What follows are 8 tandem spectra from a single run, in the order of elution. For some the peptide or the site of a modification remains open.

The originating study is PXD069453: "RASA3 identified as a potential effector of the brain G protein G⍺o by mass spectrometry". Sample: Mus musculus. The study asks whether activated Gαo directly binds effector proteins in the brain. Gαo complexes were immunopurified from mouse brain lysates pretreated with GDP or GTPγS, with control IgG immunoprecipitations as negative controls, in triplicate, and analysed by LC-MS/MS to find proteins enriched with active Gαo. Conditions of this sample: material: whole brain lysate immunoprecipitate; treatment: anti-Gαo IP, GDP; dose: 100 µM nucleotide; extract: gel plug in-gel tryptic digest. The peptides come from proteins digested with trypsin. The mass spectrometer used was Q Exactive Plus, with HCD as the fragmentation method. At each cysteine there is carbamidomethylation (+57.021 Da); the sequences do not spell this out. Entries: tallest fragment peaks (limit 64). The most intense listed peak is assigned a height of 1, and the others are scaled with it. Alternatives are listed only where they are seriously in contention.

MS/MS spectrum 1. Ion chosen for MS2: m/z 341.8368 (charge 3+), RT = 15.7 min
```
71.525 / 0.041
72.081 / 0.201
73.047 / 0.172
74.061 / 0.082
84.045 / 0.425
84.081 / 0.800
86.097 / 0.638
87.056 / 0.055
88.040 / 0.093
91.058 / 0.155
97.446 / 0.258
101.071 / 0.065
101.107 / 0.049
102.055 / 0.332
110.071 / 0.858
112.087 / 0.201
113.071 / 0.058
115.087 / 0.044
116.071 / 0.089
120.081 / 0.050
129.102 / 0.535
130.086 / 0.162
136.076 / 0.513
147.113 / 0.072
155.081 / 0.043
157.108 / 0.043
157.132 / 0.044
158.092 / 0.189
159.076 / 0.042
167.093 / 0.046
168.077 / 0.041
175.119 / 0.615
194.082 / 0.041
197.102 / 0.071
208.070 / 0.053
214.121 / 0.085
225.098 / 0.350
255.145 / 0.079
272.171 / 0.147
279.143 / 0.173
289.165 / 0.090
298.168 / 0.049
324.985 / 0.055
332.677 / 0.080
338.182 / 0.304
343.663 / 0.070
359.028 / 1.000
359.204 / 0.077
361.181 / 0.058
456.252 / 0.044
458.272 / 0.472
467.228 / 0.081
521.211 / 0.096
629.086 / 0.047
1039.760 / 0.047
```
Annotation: 175.119 y1 +R, 338.182 y2 +Y, 467.228 y3 +E, 157.108 b2^2 +RR, 279.143 b4^2 +ED, 343.663 b5^2 +E, 158.092 y1-17, 84.045 imm. E-18, 88.040 imm. D, 102.055 imm. E, 112.087 imm. R-17, 136.076 imm. Y
Interpretation: RREDEYR
Confidence: 75%
Not ruled out: DREREYR, probability 20%
Neutral mass: 1022.489 Da

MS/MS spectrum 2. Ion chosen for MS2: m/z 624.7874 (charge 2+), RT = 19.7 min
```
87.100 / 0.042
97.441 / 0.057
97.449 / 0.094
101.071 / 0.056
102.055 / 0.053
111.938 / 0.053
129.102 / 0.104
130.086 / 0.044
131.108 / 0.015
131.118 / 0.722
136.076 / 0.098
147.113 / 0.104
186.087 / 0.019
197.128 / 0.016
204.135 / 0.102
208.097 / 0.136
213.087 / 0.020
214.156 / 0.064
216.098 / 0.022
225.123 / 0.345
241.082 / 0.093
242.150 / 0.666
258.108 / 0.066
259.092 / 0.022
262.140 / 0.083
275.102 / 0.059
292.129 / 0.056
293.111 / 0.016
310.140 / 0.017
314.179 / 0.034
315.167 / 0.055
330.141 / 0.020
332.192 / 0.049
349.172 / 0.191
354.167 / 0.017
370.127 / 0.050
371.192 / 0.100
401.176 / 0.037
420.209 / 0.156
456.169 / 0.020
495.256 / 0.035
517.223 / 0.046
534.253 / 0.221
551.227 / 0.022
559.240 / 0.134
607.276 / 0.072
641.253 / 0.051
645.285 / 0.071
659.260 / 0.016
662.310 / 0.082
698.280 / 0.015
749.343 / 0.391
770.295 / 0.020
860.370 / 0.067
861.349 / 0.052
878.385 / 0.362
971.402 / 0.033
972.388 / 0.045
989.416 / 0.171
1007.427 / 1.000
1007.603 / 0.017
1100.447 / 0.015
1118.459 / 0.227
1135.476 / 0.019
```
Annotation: 147.113 y1 +K, 262.140 y2 +D, 349.172 y3 +S, 420.209 y4 +A, 534.253 y5 +N, 662.310 y6 +Q, 749.343 y7 +S, 878.385 y8 +E, 1007.427 y9 +E, 1135.476 y10 +Q, 242.150 b2 +LQ, 371.192 b3 +E, 129.102 y1-18, 130.086 y1-17, 517.223 y5-17, 645.285 y6-17, 860.370 y8-18, 989.416 y9-18, 1118.459 y10-17, 559.240 y10-18^2, 225.123 b2-17, 354.167 b3-17, 214.156 a2, 186.087 internal NA, 216.098 internal SQ, 241.082 internal EE-18, 258.108 internal QE, 259.092 internal EE, 330.141 internal SQN, 401.176 internal SQNA, 101.071 imm. Q, 102.055 imm. E
Interpretation: LQEESQNASDK
Confidence: 99%
Not ruled out: none
Neutral mass: 1247.560 Da
Order taken from the database: none

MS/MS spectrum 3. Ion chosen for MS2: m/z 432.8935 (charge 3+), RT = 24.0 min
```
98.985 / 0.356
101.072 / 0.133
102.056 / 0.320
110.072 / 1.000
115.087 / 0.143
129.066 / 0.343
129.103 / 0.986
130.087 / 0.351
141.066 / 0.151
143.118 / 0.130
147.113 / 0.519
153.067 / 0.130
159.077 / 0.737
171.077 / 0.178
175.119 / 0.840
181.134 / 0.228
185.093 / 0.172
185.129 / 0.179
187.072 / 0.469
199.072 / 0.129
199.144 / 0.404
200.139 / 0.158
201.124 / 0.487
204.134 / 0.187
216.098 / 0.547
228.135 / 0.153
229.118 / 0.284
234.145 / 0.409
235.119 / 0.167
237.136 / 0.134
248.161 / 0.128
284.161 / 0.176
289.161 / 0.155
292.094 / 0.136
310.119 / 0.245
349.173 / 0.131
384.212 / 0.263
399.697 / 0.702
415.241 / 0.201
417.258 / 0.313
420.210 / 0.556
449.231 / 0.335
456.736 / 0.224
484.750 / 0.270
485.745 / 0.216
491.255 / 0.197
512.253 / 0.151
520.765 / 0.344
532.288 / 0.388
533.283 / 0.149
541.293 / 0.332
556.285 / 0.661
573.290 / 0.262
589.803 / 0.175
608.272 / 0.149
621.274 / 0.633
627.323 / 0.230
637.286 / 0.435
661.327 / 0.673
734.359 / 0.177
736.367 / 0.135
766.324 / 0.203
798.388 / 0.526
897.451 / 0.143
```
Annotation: 175.119 y1 +R, 289.161 y2 +N, 417.258 y3 +K, 532.288 y4 +D, 661.327 y5 +E, 798.388 y6 +H, 399.697 y6^2, 897.451 y7 +V, 449.231 y7^2, 484.750 y8^2 +A, 541.293 y9^2 +L, 216.098 b2 +TN, 589.803 y10-17^2, 199.072 b2-17, 102.056 imm. E, 110.072 imm. H
Interpretation: TNLAVHEDKNR
Confidence: 99%
Not ruled out: none
Neutral mass: 1295.659 Da
Order taken from the database: T1-N2

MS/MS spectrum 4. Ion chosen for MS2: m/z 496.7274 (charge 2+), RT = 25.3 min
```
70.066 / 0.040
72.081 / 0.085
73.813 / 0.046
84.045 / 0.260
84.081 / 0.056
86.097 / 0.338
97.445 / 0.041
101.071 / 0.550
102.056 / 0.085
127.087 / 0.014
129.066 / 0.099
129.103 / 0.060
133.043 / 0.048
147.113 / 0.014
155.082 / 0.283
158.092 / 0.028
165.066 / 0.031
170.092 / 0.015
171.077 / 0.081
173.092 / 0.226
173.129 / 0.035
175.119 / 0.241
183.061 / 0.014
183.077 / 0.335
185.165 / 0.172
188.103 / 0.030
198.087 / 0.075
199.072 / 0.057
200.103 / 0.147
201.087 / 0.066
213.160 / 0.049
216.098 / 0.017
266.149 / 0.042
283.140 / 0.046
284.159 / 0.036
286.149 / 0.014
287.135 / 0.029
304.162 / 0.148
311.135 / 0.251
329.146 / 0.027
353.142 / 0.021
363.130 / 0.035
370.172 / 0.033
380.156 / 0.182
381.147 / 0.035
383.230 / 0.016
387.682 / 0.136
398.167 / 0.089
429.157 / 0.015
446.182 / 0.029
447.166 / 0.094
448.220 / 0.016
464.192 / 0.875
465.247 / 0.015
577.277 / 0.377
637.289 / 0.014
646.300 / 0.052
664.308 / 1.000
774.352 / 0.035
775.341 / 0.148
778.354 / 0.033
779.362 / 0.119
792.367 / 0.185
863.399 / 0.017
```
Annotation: 175.119 y1 +R, 304.162 y2 +E, 464.192 y3 +C, 577.277 y4 +I, 664.308 y5 +S, 792.367 y6 +Q, 863.399 y7 +A, 201.087 b2 +EA, 329.146 b3 +Q, 158.092 y1-17, 286.149 y2-18, 287.135 y2-17, 446.182 y3-18, 447.166 y3-17, 646.300 y5-18, 774.352 y6-18, 775.341 y6-17, 387.682 y6-18^2, 183.077 b2-18, 311.135 b3-18, 398.167 b4-18, 102.056 a1, 173.092 a2, 188.103 internal QS-28, 198.087 internal QS-18, 200.103 internal AQ, 216.098 internal QS, 84.045 imm. E-18, 86.097 imm. L/I, 101.071 imm. Q, 133.043 imm. C(cam)
Interpretation: EAQSICER
Confidence: 99%
Not ruled out: none
Neutral mass: 991.440 Da
Order taken from the database: none

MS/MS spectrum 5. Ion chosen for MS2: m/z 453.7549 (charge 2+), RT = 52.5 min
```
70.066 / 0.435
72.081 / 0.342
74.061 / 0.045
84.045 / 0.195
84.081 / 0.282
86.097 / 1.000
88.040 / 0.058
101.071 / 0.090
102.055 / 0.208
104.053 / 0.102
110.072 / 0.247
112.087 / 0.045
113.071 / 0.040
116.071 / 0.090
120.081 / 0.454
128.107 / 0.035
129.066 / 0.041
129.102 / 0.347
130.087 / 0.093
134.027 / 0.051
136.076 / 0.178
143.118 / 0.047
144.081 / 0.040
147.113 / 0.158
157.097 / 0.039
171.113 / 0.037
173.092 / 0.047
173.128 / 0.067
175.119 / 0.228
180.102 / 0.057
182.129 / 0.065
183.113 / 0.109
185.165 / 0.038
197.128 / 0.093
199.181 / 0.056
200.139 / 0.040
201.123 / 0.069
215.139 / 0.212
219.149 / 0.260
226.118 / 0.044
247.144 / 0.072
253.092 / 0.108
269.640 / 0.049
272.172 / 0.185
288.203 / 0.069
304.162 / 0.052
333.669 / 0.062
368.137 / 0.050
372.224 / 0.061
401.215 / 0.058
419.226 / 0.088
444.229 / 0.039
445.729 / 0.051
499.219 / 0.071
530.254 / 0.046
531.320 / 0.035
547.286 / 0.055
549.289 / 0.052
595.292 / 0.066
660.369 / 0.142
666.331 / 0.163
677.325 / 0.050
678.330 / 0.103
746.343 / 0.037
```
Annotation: 147.113 y1 +K, 419.226 y5, 547.286 y6 +Q, 660.369 y7 +I, 247.144 b2 +FV, 129.102 y1-18, 130.087 y1-17, 173.092 y4-17^2, 401.215 y5-18, 530.254 y6-17, 219.149 a2, 72.081 imm. V, 84.045 imm. Q-17, 84.081 imm. K-17, 86.097 imm. L/I, 101.071 imm. Q, 120.081 imm. F
Interpretation: FVIQGAGSK
Confidence: 99%
Not ruled out: none
Neutral mass: 905.495 Da
Order taken from the database: F1-V2, G5-S8

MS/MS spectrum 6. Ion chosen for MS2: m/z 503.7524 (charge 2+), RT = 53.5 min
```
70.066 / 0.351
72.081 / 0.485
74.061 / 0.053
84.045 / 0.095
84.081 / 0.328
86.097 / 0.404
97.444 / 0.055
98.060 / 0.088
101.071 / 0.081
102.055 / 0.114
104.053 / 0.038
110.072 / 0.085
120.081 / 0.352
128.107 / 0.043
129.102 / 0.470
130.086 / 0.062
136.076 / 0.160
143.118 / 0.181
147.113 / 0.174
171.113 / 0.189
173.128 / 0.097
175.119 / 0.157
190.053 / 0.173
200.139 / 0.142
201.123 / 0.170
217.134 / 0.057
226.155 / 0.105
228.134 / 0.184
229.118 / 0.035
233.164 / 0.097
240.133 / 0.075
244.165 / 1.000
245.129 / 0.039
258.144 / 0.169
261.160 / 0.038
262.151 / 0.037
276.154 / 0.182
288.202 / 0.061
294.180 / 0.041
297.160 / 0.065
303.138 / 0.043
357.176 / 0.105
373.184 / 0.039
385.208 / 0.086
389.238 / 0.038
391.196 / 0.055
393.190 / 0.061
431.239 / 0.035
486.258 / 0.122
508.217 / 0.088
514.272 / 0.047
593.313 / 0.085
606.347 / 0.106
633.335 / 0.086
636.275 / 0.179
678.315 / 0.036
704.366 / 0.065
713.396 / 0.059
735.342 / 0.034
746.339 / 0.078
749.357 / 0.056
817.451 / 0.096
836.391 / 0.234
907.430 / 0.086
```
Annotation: 175.119 y1 +R, 262.151 y2 +S, 393.190 y3 +M, 508.217 y4 +D, 636.275 y5 +Q, 749.357 y6 +L, 836.391 y7 +S, 907.430 y8 +A, 171.113 b2 +VA, 258.144 b3 +S, 240.133 b3-18, 143.118 a2, 357.176 internal LQD, 72.081 imm. V, 84.045 imm. Q-17, 86.097 imm. L/I, 101.071 imm. Q, 104.053 imm. M
Interpretation: VASLQDMSR
Confidence: 99%
Not ruled out: none
Neutral mass: 1005.490 Da
Order taken from the database: none

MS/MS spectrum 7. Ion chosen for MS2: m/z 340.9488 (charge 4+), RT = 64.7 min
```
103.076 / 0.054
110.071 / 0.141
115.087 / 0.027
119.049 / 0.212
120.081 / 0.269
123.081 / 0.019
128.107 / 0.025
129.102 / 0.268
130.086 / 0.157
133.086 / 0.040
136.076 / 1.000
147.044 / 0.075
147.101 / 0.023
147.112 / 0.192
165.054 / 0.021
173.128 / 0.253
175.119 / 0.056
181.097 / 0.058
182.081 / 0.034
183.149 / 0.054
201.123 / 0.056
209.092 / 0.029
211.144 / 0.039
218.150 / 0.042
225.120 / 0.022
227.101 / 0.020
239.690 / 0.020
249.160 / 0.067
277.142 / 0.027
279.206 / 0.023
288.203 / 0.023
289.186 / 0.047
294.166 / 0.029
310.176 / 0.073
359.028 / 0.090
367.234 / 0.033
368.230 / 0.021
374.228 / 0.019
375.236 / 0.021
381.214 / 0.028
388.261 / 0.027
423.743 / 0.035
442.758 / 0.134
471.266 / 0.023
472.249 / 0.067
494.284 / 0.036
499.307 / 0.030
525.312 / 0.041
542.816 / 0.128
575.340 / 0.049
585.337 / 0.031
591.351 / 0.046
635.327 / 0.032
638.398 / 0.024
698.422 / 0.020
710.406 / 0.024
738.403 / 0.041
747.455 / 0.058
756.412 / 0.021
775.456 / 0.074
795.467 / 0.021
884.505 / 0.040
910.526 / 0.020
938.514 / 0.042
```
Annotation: 147.112 y1 +K, 310.176 y2 +Y, 381.214 y3 +A, 591.351 y5 +PL, 747.455 y6 +R, 374.228 y6^2, 884.505 y7 +H, 442.758 y7^2, 499.307 y8^2 +I, 542.816 y9^2 +S, 129.102 y1-18, 130.086 y1-17, 249.160 a2, 173.128 internal IS-28, 183.149 internal PL-28, 201.123 internal IS, 211.144 internal PL, 294.166 internal HR, 494.284 internal SIHR, 110.071 imm. H, 136.076 imm. Y
Interpretation: YISIHRPLAYK
Confidence: 99%
Not ruled out: none
Neutral mass: 1359.766 Da
Order taken from the database: Y1-I2, P7-L8

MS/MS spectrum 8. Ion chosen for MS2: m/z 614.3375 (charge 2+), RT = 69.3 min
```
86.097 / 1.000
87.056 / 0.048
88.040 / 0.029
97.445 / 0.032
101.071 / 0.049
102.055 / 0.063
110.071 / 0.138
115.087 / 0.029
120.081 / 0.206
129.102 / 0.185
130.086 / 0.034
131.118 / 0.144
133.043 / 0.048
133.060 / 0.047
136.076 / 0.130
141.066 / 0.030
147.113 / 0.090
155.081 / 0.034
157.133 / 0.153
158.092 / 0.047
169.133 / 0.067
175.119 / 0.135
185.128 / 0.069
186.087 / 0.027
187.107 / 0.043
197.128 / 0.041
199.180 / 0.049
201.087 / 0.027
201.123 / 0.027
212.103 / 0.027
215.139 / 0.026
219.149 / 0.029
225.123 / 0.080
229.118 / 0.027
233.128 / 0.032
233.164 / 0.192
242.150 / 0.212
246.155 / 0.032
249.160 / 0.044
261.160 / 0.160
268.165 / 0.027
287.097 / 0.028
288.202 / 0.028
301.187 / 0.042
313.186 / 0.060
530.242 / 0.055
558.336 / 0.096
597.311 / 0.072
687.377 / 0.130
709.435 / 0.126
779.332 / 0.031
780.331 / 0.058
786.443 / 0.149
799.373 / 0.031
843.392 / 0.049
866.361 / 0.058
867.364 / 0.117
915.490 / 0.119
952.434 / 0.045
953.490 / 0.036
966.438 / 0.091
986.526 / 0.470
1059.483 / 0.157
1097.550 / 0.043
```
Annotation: 175.119 y1 +R, 246.155 y2 +A, 558.336 y5 +AQL, 687.377 y6 +E, 786.443 y7 +V, 915.490 y8 +E, 986.526 y9 +A, 242.150 b2 +IQ, 313.186 b3 +A, 158.092 y1-17, 1097.550 y10-17, 225.123 b2-17, 157.133 internal LA-28, 185.128 internal LA, 201.087 internal AE, 201.123 internal EV-28, 229.118 internal EV, 86.097 imm. L/I, 101.071 imm. Q, 102.055 imm. E
Interpretation: IQAEVEAQLAR
Confidence: 99%
Not ruled out: none
Neutral mass: 1226.660 Da
Order taken from the database: I1-Q2, A7-L9